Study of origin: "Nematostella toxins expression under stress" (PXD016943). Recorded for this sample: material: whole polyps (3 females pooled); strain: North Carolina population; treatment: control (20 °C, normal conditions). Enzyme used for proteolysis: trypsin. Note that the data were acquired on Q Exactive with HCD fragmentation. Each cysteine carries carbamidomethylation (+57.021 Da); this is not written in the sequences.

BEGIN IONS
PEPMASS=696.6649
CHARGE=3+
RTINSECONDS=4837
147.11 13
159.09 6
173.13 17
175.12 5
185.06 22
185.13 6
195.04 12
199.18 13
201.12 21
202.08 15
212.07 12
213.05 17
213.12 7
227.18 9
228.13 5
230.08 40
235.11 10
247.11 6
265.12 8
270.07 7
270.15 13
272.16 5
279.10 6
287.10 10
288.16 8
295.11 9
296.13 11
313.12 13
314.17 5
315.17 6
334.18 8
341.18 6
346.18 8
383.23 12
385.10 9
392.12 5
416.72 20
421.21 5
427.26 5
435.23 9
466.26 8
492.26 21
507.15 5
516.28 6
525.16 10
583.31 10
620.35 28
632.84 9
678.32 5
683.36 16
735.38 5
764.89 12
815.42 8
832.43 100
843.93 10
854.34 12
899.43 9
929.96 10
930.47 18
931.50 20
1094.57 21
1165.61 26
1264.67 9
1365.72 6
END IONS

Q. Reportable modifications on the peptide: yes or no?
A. Nope.

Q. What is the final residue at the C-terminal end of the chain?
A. Y, tyrosine.

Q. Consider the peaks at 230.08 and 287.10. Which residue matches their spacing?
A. The gap amounts to 57.02; the matching residue is glycine (G) at residue mass 57.02.

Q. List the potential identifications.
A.
#1 DNGDGTYTVAYVPDKPGRY - confident

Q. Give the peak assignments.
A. 832.43 (y7), 230.08 (b2), 620.35 (y5), 1165.61 (y10), 1094.57 (y9), 201.12 (internal TV), 492.26 (y4), 931.50 (y8), 416.72 (y7++), 173.13 (internal TV-CO), 213.05 (b2-NH3), 683.36 (y12++), 202.08 (a2), 764.89 (y13++), 212.07 (b2-H2O), 583.31 (y10++), 929.96 (y17++), 843.93 (y15++), 287.10 (b3), 235.11 (internal AY), 435.23 (internal YTVA), 1264.67 (y11), 385.10 (b4-NH3), 632.84 (y11++), 815.42 (y14++), 334.18 (internal VAY), 265.12 (internal TY), 466.26 (y8++), 270.07 (b3-NH3), 1365.72 (y12), 341.18 (internal PDK), 247.11 (internal TY-H2O), 272.16 (internal TVA), 735.38 (y6)

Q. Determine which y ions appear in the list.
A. y4, y5, y6, y7, y8, y9, y10, y11, y12, y13, y14, y15 and y17.